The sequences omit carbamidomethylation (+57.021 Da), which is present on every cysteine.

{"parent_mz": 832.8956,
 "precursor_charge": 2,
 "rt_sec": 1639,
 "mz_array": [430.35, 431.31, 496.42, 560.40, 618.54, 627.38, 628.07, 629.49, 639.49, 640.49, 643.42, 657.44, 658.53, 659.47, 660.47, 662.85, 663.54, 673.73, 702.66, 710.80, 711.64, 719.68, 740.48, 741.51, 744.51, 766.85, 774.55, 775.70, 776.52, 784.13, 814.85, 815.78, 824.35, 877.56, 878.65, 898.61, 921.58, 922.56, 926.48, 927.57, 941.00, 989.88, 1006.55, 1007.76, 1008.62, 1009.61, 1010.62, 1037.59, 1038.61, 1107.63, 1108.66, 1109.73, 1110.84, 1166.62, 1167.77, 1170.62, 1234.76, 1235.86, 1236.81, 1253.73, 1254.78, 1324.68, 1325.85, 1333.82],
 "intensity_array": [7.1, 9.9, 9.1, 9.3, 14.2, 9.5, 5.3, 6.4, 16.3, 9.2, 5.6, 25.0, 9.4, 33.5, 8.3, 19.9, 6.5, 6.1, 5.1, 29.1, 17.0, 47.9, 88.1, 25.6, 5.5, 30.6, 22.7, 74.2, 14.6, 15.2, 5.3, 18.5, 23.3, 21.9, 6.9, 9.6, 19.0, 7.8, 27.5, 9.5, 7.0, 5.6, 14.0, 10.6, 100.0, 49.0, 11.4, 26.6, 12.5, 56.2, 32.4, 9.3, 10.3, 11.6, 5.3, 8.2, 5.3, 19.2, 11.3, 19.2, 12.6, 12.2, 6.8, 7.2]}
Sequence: DEGQKVSFDVEQGAR
Match confidence: very high
Theoretical neutral mass: 1663.7802 Da
Mass error: -2.1 ppm
Bonds covered: 9 of 14
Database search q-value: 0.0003
Protein's organism: Bacillus subtilis
Stretches of unproven order: E2-Q4, Q12-R15
Assignments: b4 (430.35) | y4 (431.31) | y5 (560.40) | y11^2 (618.54) | a6 (629.49) | b6-H2O (639.49) | b6 (657.44) | b6 13C (658.53) | y6 (659.47) | y6 13C (660.47) | b7 (744.51) | y7 (774.55) | y14^2 (775.70) | y8 (921.58) | y8 13C (922.56) | b9 (1006.55) | y9 (1008.62) | y9 13C (1009.61) | y10 (1107.63) | y10 13C (1108.66) | b11 (1234.76) | y11 (1235.86) | y11 13C (1236.81)

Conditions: The analysed material came from Bacillus subtilis subsp. subtilis str. 168. Sample conditions: strain: 168 trp+; material: cells (intracellular proteins); extract: Arg-C digest; method: LTQ Orbitrap Elite, CID. Note that fragmentation was by CID. Expect fragment mass errors of up to 0.5 m/z.